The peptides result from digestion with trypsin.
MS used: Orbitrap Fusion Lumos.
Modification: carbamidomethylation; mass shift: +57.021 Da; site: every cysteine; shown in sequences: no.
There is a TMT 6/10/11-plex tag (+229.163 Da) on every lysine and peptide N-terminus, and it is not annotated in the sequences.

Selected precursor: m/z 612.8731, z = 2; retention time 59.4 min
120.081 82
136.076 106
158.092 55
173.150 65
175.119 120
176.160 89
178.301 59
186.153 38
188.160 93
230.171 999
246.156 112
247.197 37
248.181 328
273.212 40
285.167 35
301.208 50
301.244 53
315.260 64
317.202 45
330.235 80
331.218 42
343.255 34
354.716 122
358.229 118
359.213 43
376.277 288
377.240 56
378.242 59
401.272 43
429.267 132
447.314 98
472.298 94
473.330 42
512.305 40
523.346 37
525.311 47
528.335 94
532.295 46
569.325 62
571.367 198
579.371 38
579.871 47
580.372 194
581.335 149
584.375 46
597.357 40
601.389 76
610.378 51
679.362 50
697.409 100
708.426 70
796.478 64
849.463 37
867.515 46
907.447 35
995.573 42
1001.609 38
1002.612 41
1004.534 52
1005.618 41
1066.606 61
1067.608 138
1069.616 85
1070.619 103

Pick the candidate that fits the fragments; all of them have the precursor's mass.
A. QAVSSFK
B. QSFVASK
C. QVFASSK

A, sequence QAVSSFK.

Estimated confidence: 99%
Annotated peaks:
* 120.081 = immonium F
* 230.171 = whole tag
* 330.235 = a1+
* 358.229 = b1+
* 376.277 = y1+
* 401.272 = a2+
* 429.267 = b2+
* 523.346 = y2+
* 528.335 = b3+
* 597.357 = b4-H2O+
* 610.378 = y3+
* 697.409 = y4+
* 796.478 = y5+
* 849.463 = b6+
* 867.515 = y6+